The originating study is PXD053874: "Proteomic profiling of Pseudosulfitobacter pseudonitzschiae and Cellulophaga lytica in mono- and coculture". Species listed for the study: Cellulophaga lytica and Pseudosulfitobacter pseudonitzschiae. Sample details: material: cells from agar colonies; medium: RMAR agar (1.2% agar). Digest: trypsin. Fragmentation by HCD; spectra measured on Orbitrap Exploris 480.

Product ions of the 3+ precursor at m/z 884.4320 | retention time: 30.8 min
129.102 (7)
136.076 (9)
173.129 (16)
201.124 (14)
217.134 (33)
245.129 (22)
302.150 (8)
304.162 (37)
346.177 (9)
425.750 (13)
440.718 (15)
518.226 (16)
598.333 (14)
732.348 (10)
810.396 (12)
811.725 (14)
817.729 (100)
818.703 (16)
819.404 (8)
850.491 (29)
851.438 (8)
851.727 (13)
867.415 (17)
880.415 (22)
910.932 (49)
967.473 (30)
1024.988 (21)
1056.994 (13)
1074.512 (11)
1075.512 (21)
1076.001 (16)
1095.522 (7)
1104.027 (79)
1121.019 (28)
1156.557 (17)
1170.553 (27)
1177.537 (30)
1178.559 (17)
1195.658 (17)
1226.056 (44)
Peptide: VTPFGTDISNGVVNAPSDGFTRDER
How sure: confident
Elemental formula: C113H175N33O41
Precursor mass error: +4.5 ppm
Explained intensity: 57%
Backbone bonds with an ion: 11 of 24
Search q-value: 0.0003
Neutral mass: 2650.274 Da
Residues whose order the peaks leave open: V1-T2, P3-F4, G11-V12, V13-D18, G19-D23, E24-R25
Identified fragments: {"y2": 304.162, "y7^2+": 440.718, "y13^2+": 732.348, "y15^2+": 810.396, "y16^2+": 867.415, "y17^2+": 910.932, "y18^2+": 967.473, "y19^2+": 1024.988, "y20^2+": 1075.512, "y21^2+": 1104.027, "y23^3+": 817.729, "b2": 201.124, "a2": 173.129, "int(PF-28)": 217.134, "int(PF)": 245.129, "int(PFG)": 302.150, "int(TPF)": 346.177, "int(PFGTD)": 518.226}